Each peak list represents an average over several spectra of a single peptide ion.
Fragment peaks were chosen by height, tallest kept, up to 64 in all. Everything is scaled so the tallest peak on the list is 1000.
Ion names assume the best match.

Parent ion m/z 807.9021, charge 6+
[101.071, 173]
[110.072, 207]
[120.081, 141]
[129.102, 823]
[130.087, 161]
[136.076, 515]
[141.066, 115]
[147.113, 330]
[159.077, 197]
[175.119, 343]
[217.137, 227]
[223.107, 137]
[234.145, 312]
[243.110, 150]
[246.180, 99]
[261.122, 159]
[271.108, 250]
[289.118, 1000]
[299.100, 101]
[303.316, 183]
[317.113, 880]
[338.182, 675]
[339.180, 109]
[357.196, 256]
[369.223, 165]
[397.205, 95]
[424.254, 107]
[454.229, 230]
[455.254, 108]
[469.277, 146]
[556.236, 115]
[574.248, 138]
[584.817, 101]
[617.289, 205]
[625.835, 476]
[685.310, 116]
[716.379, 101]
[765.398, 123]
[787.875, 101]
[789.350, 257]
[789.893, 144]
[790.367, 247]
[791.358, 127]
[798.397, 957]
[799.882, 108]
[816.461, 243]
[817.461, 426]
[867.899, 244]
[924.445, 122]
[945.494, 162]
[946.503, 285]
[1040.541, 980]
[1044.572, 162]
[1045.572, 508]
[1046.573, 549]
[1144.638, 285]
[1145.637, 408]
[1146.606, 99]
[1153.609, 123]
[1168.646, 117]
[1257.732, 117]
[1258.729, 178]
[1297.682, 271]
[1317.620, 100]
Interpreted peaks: 147.113 y1 +K, 246.180 y2 +V, 1317.620 y11, 787.875 y14 2+ +GTV, 867.899 y15 2+ +C(+57.02), 924.445 y16 2+ +I, 129.102 y1-H2O, 130.087 y1-NH3, 101.071 a1, 110.072 imm(H), 120.081 imm(F), 136.076 imm(Y)
Likeliest peptide: QEQAQRALISNPTVIGAIM(+15.99)VQRGEADAMIC(+57.02)GTVGDYHEHFSVVK (prob. 35%); alternatively QEQAQRALISNPTVIGAIMVQRGEADAM(+15.99)IC(+57.02)GTVGDYHEHFSVVK (prob. 25%)
These differ only in where the modification sits.

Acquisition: Sample from Escherichia coli. The data were collected using HCD fragmentation.